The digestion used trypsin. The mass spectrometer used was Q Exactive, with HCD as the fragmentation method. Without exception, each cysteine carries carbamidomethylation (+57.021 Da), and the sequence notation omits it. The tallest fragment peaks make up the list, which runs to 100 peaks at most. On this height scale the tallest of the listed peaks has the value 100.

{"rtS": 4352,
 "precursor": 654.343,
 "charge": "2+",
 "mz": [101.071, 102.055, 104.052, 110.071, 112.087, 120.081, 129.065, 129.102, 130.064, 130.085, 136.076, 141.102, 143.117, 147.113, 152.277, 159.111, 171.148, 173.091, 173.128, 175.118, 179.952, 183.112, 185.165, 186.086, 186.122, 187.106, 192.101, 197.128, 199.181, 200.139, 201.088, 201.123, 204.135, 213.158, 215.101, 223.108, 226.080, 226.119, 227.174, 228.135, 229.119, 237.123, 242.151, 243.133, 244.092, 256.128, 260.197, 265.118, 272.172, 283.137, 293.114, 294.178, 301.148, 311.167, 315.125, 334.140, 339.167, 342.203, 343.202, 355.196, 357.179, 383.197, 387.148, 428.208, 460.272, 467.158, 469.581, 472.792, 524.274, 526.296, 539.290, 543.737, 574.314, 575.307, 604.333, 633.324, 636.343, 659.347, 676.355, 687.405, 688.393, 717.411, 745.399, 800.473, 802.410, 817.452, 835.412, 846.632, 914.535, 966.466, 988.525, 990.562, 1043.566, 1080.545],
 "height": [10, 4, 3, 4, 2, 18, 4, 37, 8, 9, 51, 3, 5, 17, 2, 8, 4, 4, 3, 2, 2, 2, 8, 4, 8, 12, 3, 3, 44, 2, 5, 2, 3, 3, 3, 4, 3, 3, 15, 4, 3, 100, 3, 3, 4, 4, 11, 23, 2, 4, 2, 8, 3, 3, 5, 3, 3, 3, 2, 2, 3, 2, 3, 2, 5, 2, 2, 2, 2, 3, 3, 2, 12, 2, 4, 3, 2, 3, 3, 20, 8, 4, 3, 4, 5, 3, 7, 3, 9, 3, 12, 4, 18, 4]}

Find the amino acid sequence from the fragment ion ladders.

Precursor at m/z 654.343 and 2+, hence neutral mass 1306.671 Da.

y series, read from the C-terminus, beginning at water plus a proton (19.018):
y1 147.113: +128.095 = K
y2 260.197: +113.084 = L/I
y4 460.272: +200.075 = a gap that could be A + E
y5 574.314: +114.042 = N
y6 687.405: +113.091 = L/I
y7 800.473: +113.068 = L/I
y8 914.535: +114.062 = N
y9 1043.566: +129.031 = E
Delta (MH+ - last y): 264.11 = a gap that could be T + Y

Partial sequence: <gap 264.11>ENLLN<gap 200.075>LK. Each L may be isoleucine.

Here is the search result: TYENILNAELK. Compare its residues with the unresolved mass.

264.11 Da is TY, whose residues add up to 264.111.
200.075 Da is AE, whose residues add up to 200.080.
Calculated mass 1306.677 Da; observed 1306.671 Da.

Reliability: near certain
Interpreted peaks: {"imm. E": 102.055, "y1-H2O+": 129.102, "y1-NH3+": 130.085, "imm. Y": 136.076, "y1+": 147.113, "int(AE-CO)": 173.091, "int(NA)": 186.086, "int(IL-CO)": 199.181, "int(NI-CO)": 200.139, "int(AE)": 201.088, "int(EN-H2O)": 226.080, "int(IL)": 227.174, "int(NI)": 228.135, "a2+": 237.123, "int(EL)": 243.133, "int(EN)": 244.092, "y2+": 260.197, "b2+": 265.118, "int(YE)": 293.114, "int(ENI-H2O)": 339.167, "int(ENI)": 357.179, "y4+": 460.272, "y5+": 574.314, "y6+": 687.405, "y7+": 800.473, "y8+": 914.535, "y9+": 1043.566}